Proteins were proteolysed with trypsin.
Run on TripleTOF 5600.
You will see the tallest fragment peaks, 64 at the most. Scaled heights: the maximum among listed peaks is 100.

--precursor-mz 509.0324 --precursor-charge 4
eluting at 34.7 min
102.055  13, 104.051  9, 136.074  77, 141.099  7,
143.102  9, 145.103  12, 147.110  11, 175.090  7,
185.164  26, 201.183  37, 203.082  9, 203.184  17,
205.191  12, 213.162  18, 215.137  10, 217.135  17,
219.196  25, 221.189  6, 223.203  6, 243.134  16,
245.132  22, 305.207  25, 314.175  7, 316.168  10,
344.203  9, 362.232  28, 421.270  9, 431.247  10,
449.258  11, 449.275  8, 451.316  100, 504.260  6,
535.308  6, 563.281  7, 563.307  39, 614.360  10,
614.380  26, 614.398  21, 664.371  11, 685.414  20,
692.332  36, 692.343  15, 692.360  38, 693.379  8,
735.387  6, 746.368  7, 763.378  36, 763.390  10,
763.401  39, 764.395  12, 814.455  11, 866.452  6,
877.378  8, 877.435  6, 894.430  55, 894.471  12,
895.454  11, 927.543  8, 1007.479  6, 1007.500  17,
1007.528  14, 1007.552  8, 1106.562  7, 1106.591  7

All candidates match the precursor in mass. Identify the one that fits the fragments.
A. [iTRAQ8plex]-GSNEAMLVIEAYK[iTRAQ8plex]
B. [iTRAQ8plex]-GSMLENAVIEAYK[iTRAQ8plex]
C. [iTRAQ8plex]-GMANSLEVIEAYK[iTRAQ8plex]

Pick A, [iTRAQ8plex]-GSNEAMLVIEAYK[iTRAQ8plex]. Number of matched b and y ions: 13 for A, 10 for B and 8 for C.

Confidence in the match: confident, 99%
Annotation: {"imm. E": 102.055, "imm. M": 104.051, "imm. Y": 136.074, "internal AM-CO": 175.090, "internal AM": 203.082, "internal IE-CO": 215.137, "internal ML-CO": 217.135, "internal IE": 243.134, "internal ML": 245.132, "internal AML": 316.168, "b1": 362.232, "a2": 421.270, "b2-H2O": 431.247, "b2": 449.258, "y1": 451.316, "a3": 535.308, "b3": 563.307, "y2": 614.380, "y3": 685.414, "b4": 692.360, "a5": 735.387, "b5-NH3": 746.368, "b5": 763.390, "y4": 814.455, "b6": 894.430, "y5": 927.543, "b7": 1007.500, "b8": 1106.591}